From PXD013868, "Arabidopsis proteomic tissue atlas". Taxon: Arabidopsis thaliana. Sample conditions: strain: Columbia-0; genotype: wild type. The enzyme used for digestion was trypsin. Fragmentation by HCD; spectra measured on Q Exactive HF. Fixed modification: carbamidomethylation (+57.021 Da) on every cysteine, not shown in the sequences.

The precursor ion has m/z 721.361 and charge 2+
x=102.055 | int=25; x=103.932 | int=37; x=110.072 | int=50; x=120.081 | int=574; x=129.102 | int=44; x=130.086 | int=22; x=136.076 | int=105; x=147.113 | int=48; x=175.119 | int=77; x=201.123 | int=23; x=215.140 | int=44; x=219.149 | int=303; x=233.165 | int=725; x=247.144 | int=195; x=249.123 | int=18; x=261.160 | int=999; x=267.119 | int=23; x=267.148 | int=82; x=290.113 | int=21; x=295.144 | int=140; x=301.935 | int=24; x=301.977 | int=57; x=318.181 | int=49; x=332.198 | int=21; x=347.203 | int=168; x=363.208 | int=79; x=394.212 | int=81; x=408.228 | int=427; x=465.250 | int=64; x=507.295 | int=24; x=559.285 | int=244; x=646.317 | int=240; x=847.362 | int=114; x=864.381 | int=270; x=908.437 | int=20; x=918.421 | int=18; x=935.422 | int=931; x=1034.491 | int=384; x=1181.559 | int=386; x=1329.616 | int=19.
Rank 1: IFFVAW(+31.99)SPDTAR [0.90]
Formula: C68H96N16O19
What each peak is:
mz,ion
120.081,imm F
175.119,y1+
219.149,internal FV-CO
233.165,a2+
247.144,internal FV
261.160,b2+
267.148,internal FF-CO
290.113,internal AW(+31.99)
295.144,internal FF
318.181,internal FVA
347.203,y3+
394.212,internal FFV
408.228,b3+
465.250,internal FFVA
507.295,b4+
559.285,y5+
646.317,y6+
847.362,y7-NH3+
864.381,y7+
935.422,y8+
1034.491,y9+
1181.559,y10+